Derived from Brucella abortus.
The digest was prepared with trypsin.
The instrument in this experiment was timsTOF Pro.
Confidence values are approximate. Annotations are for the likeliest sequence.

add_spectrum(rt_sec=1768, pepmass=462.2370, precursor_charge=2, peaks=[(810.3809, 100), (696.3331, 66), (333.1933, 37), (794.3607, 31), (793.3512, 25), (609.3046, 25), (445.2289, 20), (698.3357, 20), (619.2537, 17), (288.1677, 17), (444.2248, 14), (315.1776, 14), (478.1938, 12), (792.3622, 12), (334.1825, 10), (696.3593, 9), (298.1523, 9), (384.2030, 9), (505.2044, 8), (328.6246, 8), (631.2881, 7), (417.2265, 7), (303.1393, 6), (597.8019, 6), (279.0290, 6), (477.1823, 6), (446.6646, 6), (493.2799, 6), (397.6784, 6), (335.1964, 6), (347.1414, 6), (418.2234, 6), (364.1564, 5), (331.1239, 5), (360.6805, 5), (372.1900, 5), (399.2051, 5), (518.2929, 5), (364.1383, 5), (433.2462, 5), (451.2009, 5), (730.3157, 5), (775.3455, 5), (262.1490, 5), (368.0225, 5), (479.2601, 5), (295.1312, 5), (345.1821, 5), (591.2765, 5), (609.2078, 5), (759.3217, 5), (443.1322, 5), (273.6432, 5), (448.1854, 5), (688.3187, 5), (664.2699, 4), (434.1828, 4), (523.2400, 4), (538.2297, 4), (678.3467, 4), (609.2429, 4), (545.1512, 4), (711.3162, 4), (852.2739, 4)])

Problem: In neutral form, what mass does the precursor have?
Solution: Result 922.459 Da; calc: (m/z − 1.00728) × 2.

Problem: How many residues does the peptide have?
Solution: Length: 7 residues.

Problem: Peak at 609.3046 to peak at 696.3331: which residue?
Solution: Delta = 87.0285; match: serine (S) (residue mass 87.0320).

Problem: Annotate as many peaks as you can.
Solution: {"333.1933": "y2", "609.3046": "y4", "696.3331": "y5", "810.3809": "y6", "591.2765": "b5", "792.3622": "y6-18", "793.3512": "y6-17", "444.2248": "b4-18", "478.1938": "internal-NSFE"}

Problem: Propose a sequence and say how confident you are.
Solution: LNSFEWK
Confidence: 95%

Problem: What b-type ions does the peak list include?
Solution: b5.

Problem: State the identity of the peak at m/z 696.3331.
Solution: You are looking at y5 at m/z 696.3331, which corresponds to the last 5 residues (SFEWK), charge 1+.